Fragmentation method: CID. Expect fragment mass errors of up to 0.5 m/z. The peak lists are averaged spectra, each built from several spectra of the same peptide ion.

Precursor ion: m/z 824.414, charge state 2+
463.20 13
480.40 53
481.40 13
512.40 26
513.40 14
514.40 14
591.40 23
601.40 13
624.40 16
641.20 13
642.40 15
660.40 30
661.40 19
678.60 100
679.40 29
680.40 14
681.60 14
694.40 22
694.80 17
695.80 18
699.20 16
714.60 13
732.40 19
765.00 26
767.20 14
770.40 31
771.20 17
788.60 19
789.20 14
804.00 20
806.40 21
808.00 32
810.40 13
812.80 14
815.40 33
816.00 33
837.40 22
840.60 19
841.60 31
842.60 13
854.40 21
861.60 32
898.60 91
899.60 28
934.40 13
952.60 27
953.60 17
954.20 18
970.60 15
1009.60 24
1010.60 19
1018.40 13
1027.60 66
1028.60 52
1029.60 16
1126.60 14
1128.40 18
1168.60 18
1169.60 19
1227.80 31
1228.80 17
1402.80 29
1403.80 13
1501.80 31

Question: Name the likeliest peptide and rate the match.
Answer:
- LFC(cam)TVEGYPTPHVK - 0.99

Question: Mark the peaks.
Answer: 480.40 y4; 678.60 y6 +PT; 841.60 y7 +Y; 898.60 y8 +G; 1027.60 y9 +E; 514.40 y9++; 1126.60 y10 +V; 1227.80 y11 +T; 970.60 b8; 1168.60 b10 +PT; 1402.80 b12 +PH; 1501.80 b13 +V; 1009.60 y9-H2O; 732.40 b6-H2O; 952.60 b8-H2O; 815.40 precursor-H2O++; 481.40 y4 isotope; 679.40 y6 isotope; 842.60 y7 isotope; 899.60 y8 isotope; 953.60 b8-H2O isotope; 1028.60 y9 isotope; 1228.80 y11 isotope; 1403.80 b12 isotope

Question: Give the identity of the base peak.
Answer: m/z 678.60 is identified as y6, representing the last 6 residues (PTPHVK), charge 1+.

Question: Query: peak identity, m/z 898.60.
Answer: The signal at m/z 898.60 is annotated y8: the last 8 residues (GYPTPHVK), charge 1+.

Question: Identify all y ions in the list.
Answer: y4, y6, y7, y8, y9, y10 and y11.

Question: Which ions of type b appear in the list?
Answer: b8, b10, b12 and b13.